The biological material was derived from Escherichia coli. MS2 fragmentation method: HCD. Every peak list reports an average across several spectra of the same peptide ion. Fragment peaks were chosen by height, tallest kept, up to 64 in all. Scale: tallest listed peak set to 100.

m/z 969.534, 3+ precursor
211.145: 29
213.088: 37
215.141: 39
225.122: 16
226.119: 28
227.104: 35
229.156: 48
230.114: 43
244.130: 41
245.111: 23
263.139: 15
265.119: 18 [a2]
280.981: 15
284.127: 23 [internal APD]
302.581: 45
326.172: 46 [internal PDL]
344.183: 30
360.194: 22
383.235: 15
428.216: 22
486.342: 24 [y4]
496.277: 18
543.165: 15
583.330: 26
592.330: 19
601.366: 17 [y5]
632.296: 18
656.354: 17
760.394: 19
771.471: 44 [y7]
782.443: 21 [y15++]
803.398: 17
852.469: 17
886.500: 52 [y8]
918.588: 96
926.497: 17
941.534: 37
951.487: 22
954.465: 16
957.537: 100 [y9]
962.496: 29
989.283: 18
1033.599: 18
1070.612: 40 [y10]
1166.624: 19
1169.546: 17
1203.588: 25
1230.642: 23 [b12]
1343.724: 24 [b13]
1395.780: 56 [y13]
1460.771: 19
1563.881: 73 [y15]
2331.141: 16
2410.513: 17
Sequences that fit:
1. EYPGLSVNLVTGIPAPDLIADGLDVVIR: 90%
Modified residues: none
Explained intensity: 35%
Taxon: Escherichia coli